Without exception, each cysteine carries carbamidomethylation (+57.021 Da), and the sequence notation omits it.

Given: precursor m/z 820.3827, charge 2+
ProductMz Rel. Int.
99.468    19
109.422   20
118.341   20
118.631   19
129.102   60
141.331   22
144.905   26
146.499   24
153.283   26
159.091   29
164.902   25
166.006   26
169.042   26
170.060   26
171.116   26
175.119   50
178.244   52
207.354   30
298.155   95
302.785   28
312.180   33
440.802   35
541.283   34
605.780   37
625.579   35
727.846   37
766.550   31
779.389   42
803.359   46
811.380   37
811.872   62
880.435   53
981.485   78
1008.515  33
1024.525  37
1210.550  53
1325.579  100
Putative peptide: WKDNDTTTHQTHR
Assignment confidence: 99%
Modified residues: none
Chemical formula: C68H102N24O24
Mass error: +0.6 ppm
Protein match: Phosphoribosylformylglycinamidine synthase (purL, A0A2G8IAN7)
Position in protein: 987-999
Protein's organism: Prevotella intermedia
Peak assignments:
ion	m/z
imm W	159.091
y1	175.119
b2-NH3	298.155
y2	312.180
y4	541.283
y10 2+	605.780
y6	779.389
precursor-H2O 2+	811.380
precursor-NH3 2+	811.872
y7	880.435
y8	981.485
y10	1210.550
y11	1325.579

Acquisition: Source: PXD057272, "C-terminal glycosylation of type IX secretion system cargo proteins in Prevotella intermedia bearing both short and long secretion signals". Sample: Prevotella intermedia ATCC 25611 = DSM 20706. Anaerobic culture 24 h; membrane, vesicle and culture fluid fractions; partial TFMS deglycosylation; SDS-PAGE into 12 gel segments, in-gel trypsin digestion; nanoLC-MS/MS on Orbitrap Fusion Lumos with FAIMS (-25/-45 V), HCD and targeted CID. Experimental condition: strain: ATCC 25611; medium: brain-heart infusion and tryptic soy broth with hemin, vitamin K and cysteine; time: 24 h growth. The digesting enzyme was trypsin. Analysis was carried out on Orbitrap Fusion Lumos.